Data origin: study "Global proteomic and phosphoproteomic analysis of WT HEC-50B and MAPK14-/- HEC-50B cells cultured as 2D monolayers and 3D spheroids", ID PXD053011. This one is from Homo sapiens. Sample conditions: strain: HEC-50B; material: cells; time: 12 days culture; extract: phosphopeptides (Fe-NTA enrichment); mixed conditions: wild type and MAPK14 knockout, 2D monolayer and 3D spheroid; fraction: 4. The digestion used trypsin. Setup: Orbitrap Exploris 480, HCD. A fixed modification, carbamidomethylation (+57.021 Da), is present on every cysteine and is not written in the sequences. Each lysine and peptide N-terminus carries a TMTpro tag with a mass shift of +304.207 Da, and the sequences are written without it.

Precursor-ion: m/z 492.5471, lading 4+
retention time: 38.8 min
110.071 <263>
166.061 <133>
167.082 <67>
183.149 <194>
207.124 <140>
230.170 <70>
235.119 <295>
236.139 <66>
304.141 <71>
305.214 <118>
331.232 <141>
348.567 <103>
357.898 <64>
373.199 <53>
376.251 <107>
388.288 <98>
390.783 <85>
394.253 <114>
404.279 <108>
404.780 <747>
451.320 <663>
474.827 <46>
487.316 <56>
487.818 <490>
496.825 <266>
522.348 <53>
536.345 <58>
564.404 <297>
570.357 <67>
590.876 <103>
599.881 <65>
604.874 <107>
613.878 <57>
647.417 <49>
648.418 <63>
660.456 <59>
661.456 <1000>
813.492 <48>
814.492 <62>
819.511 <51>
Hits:
* AKPS[Phospho]PHPIK | 0.99
Formula: C69[13C]21H151N16[15N]6O23P; Monoisotopic mass: 1966.1587 Da; Cleavages seen: 5 of 8; From protein: MYND-type zinc finger-containing chromatin reader ZMYND8 (ZMYND8, Q9ULU4); Taxon: Homo sapiens; Precursor neutral mass: 1966.159 Da
Fragment ions: immonium H at 110.071 | internal PH-CO at 207.124 | internal PH at 235.119 | tag ion at 305.214 | y3++ at 331.232 | b1 at 376.251 | b2++ at 404.780 | y1 at 451.320 | b4-H3PO4++ at 487.818 | b5-H3PO4++ at 536.345 | y2 at 564.404 | b6-H3PO4++ at 604.874 | y3 at 661.456